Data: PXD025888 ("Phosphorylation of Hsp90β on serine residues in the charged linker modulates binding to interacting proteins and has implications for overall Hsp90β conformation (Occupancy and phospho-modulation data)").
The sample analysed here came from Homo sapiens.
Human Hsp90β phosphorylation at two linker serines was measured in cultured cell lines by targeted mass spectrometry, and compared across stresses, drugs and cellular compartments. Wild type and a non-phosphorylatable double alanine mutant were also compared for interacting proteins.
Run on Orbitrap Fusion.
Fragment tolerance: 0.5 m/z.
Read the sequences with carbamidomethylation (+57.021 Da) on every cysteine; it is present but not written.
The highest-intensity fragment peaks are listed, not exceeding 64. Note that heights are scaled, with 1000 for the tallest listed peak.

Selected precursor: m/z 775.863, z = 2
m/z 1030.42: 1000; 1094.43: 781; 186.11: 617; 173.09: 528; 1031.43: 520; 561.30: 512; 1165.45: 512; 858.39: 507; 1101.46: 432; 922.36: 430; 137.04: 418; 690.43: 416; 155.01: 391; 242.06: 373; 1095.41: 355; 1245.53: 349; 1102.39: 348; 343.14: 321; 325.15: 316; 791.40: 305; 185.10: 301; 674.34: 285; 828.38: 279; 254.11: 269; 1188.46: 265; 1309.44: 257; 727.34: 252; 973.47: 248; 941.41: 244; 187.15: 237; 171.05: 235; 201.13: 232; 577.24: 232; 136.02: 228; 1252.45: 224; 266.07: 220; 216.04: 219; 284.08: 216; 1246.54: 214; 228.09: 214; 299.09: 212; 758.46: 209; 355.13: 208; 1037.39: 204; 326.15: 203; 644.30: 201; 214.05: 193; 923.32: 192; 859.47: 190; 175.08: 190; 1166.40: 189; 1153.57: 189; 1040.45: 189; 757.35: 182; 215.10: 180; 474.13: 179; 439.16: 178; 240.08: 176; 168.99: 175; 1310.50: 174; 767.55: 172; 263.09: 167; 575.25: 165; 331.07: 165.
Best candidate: AGLGSAGDMTLSM(+15.99)TGR(+10.01) 50%; alternatively AGLGSAGDM(+15.99)TLSMTGR(+10.01) 45%
The peaks do not settle the modification site.
Protein: Coiled-coil domain-containing protein 9 (CCDC9, Q9Y3X0) | Observed mass: 1549.711 Da
Identified fragments under the best match:
  185.10 y1
  343.14 y3
  577.24 y5
  690.43 y6
  791.40 y7
  922.36 y8
  1037.39 y9
  1094.43 y10
  1165.45 y11
  1252.45 y12
  299.09 b4
  325.15 y3-H2O
  439.16 b6-H2O
  214.05 a3
  242.06 y2 or b3
  1309.44 y13 or b14
  923.32 y8 iso1
  1095.41 y10 iso1
  1166.40 y11 iso1